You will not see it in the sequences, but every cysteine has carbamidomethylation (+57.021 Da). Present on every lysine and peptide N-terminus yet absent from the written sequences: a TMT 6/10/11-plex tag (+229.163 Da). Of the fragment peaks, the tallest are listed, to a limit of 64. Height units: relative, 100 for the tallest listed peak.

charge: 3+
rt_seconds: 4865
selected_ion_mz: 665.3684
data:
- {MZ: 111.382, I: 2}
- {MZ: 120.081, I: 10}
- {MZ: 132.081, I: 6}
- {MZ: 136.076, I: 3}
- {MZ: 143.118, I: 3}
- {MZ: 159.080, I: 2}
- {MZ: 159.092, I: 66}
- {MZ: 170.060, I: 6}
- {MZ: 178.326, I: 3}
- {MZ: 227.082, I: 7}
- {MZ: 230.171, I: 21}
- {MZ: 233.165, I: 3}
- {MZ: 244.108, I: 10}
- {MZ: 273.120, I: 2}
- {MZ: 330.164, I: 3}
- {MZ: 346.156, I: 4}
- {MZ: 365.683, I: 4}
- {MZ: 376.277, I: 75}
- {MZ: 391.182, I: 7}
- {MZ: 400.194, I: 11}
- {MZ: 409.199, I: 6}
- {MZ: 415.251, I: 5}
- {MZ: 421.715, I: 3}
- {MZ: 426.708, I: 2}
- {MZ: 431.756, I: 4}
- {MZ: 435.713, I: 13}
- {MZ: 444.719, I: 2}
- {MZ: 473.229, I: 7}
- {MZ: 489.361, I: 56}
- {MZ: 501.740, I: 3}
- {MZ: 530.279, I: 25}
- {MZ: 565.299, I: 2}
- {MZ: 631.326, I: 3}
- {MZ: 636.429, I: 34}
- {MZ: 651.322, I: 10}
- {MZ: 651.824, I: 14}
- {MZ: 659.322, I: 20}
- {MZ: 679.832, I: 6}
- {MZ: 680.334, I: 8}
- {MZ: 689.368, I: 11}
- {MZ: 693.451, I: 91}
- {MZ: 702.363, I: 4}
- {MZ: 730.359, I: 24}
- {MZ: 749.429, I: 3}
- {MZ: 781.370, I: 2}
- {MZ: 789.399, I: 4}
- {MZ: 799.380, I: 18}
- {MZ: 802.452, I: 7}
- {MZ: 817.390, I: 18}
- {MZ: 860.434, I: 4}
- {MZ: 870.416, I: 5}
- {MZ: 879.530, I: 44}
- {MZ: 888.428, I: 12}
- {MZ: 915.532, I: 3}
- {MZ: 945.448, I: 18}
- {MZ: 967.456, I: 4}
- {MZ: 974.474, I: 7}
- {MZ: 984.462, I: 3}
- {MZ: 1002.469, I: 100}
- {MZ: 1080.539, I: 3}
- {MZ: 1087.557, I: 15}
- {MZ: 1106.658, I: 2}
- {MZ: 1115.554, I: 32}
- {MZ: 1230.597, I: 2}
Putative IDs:
1. GQDEASAGGIWGFIK, 90%
PTMs: only the fixed ones; Chemical formula: C85[13C]8H142N20[15N]2O26; Calculated mass: 1993.0675 Da; Error: +8.0 ppm; Bond coverage: 13 of 14; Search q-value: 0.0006; Taxon: Homo sapiens; Residues whose order the peaks leave open: G1-Q2
Peaks accounted for:
imm(F): 120.08
imm(W): 159.09
tag ion: 230.17
int. WG: 244.11
int. SAGG: 273.12
y1: 376.28
b2: 415.25
y5-17^2: 431.76
y2: 489.36
b3: 530.28
a4: 631.33
y3: 636.43
b4: 659.32
y4: 693.45
a5: 702.36
b5: 730.36
a6: 789.40
b6-18: 799.38
b6: 817.39
a7: 860.43
b7-18: 870.42
y5: 879.53
b7: 888.43
b8: 945.45
a9: 974.47
b9-18: 984.46
b9: 1002.47
a10: 1087.56
y8: 1106.66
b10: 1115.55

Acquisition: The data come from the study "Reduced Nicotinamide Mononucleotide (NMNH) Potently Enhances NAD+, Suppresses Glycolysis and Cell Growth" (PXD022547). The sample was taken from Homo sapiens. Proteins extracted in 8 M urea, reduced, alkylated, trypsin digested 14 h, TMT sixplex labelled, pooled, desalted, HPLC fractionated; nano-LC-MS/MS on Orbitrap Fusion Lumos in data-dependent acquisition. Sample conditions: material: cultured cells. Proteins were subjected to digestion with trypsin. MS/MS on Orbitrap Fusion Lumos, fragmentation by HCD.